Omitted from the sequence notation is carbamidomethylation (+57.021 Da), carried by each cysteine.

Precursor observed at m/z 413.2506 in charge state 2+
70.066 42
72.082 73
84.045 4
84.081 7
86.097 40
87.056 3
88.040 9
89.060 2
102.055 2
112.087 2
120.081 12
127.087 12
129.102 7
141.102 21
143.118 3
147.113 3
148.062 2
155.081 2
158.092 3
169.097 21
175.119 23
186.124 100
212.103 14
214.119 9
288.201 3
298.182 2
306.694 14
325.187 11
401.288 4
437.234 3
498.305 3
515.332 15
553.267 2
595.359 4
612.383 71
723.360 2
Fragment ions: y1 (175.119), y2 (288.201), y3 (401.288), y4 (515.332), y5 (612.383), y5++ (306.694), b2 (214.119), y1-NH3 (158.092), y4-NH3 (498.305), y5-NH3 (595.359), y5-NH3++ (298.182), a1 (87.056), a2 (186.124), internal-PN (212.103), internal-PNL (325.187), immonium P (70.066), immonium V (72.082), immonium L/I (86.097), immonium R-NH3 (112.087)
ID: NVPNLLR [almost certain, 99%]
Backbone bonds with an ion: 5 of 6
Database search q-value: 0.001
Protein match: Long-chain-fatty-acid-CoA ligase (LMXM_01_0490, E9AJD6)
Location: 201-207
Precursor neutral mass: 824.487 Da

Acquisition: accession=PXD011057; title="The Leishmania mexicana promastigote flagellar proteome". The material is from Leishmania mexicana MHOM/GT/2001/U1103. Digestion enzyme: trypsin. Measured on Q Exactive.